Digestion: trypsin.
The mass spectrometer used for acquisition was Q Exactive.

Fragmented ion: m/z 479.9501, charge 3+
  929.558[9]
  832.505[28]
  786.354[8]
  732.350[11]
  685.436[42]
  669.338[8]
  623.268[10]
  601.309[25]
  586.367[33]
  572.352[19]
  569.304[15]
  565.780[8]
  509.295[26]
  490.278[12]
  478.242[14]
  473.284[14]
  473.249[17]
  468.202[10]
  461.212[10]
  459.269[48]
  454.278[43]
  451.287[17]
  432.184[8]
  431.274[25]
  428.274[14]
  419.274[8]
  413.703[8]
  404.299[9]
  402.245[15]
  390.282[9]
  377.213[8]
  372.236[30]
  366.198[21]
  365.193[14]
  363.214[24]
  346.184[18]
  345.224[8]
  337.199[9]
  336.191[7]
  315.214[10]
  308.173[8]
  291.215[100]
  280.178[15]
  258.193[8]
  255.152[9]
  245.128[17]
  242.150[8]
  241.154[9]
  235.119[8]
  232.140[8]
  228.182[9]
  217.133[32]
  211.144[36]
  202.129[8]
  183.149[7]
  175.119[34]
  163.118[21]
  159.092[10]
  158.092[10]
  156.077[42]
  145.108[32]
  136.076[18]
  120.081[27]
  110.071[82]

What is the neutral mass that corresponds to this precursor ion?
Using (m/z − 1.00728) × 3, the mass is 1436.828 Da.

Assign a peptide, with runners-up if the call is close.
[iTRAQ4plex]-AVGHPFVIQLGR [99%]

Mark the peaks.
immonium H 110.071
y6 685.436
y1 175.119
y5 586.367
intact tag 145.108
b3 372.236
y7 832.505
immonium F 120.081
b4 509.295
y4 473.284
b2 315.214
y1-NH3 158.092
b4²⁺ 255.152
y8 929.558
y2 232.140
y3 345.224
b6²⁺ 377.213

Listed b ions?
b2, b3, b4 and b6.

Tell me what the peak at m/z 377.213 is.
The peak at m/z 377.213 belongs to b6²⁺, i.e. the first 6 residues (AVGHPF), charge 2+.

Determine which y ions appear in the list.
y1, y2, y3, y4, y5, y6, y7 and y8.

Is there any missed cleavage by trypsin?
Count: 0.